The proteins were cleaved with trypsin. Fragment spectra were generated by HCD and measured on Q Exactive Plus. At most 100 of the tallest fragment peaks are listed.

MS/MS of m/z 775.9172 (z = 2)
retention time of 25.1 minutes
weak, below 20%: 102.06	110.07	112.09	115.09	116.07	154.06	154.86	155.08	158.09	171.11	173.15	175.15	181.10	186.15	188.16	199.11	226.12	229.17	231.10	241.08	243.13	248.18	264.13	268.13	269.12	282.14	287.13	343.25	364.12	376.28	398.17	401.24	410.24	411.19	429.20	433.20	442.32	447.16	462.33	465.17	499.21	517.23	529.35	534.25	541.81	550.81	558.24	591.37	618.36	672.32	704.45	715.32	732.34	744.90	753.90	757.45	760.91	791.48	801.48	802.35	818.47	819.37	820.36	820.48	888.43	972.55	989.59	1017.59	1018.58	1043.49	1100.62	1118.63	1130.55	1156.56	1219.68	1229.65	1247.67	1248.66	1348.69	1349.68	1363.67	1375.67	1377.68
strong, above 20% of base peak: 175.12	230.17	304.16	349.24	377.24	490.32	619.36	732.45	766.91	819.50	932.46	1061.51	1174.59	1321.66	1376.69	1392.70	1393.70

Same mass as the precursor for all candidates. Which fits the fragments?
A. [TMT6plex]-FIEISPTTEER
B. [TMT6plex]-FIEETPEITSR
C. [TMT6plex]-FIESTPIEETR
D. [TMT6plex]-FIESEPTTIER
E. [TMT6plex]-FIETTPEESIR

Best fit: A

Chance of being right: 0.99
Assigned peaks:
102.06: imm(E)
112.09: imm(R-NH3)
158.09: y1-NH3
171.11: internal PT-CO
175.12: y1
181.10: internal PT-H2O
199.11: internal PT
230.17: cleaved tag
231.10: internal TE
243.13: internal IE
287.13: y2-NH3
304.16: y2
349.24: a1
377.24: b1
429.20: internal PTTE
433.20: y3
462.33: a2
490.32: b2
517.23: y4-NH3
534.25: y4
558.24: internal PTTEE
591.37: a3
619.36: b3
704.45: a4
715.32: y6-NH3
732.34: y6
732.45: b4
766.91: precursor-H2O++
801.48: b5-H2O
802.35: y7-NH3
819.37: y7
932.46: y8
989.59: a7
1017.59: b7
1043.49: y9-H2O
1061.51: y9
1100.62: b8-H2O
1118.63: b8
1174.59: y10
1229.65: b9-H2O
1247.67: b9
1376.69: b10